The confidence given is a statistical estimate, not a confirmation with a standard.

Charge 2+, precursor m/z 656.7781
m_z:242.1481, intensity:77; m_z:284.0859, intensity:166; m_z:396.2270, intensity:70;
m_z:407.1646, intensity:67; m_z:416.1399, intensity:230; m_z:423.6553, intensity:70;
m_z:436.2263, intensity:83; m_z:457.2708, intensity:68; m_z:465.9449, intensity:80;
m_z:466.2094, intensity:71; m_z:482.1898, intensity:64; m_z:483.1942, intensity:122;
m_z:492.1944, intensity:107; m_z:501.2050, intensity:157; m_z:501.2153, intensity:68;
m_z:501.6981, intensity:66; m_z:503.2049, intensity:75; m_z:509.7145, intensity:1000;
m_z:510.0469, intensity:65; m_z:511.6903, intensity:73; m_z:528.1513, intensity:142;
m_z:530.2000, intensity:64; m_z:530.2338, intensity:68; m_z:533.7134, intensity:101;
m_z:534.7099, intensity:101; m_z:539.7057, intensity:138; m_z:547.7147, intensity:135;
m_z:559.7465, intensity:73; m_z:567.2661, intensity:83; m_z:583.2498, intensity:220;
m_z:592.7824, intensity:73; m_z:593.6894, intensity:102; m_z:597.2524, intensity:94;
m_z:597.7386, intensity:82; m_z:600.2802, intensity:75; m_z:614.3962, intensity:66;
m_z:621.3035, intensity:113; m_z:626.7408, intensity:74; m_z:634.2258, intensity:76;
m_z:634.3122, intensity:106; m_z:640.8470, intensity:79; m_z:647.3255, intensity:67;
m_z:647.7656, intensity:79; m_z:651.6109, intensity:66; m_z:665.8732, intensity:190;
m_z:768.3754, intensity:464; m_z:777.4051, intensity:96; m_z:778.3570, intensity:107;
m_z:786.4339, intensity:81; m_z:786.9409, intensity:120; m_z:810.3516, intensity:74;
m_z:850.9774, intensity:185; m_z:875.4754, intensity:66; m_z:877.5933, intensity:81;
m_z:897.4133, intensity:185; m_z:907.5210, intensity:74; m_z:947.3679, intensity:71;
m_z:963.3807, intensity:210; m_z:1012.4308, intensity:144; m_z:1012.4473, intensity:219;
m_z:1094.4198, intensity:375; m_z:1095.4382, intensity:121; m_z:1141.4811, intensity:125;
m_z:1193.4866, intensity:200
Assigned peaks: y6 768.3754; b9 1094.4198; b4 416.1399; y8 1012.4473; b8 963.3807; b10 1193.4866; y7 897.4133; b3-NH3 284.0859; b5-NH3 528.1513; b9++ 547.7147; y9 1141.4811; y5 621.3035; b10++ 597.2524; prec-H2O++ 647.7656; b8++ 482.1898
Peptide: GNEDEFRDMVT (0.99)
PTMs: none; Elemental formula: C53H81N15O22S; Monoisotopic mass: 1311.5401 Da; Precursor error: +1.2 ppm; Explained intensity: 34%; Residues the ladder does not order: G1-N2, R7-D8

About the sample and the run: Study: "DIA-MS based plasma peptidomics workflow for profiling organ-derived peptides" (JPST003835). Organism: Mus musculus. Endogenous peptide extraction from mouse plasma (6 µL equivalent) and organs (400 µg equivalent); timsTOF HT LC-MS with DDA and DIA acquisition; some liver DDA runs compare precursor charge ranges 1-5 and 2-5. Keep in mind that nobody digested this sample with a protease before measuring it. The instrument was timsTOF HT.